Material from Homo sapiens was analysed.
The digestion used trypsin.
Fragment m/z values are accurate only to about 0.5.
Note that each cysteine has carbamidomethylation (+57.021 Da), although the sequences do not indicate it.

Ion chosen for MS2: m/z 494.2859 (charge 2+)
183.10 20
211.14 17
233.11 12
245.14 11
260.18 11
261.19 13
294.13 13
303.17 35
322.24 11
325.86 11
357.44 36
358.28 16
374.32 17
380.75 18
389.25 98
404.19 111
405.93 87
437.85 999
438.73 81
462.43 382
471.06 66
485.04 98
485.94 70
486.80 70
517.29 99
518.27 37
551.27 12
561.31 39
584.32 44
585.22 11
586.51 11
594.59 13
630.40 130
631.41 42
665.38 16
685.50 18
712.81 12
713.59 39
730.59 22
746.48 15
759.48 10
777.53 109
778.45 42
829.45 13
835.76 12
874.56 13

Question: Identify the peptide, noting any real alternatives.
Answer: LPM(+15.99)ILTQR 99%

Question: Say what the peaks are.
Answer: 303.17 [y2]; 404.19 [y3]; 517.29 [y4]; 630.40 [y5]; 777.53 [y6]; 389.25 [y6++]; 437.85 [y7++]; 584.32 [b5]; 485.04 [parent-H2O++]; 518.27 [y4 13C]; 585.22 [b5 13C]; 631.41 [y5 13C]; 778.45 [y6 13C]

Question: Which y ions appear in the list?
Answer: y2, y3, y4, y5, y6 and y7.

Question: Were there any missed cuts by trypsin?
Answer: Missed cleavages: none.

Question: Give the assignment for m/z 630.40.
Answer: The ion at m/z 630.40 is y5, corresponding to the last 5 residues (ILTQR), charge 1+.

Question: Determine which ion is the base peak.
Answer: The peak at m/z 437.85 is the ion y7++, which here means the last 7 residues (PMILTQR), charge 2+.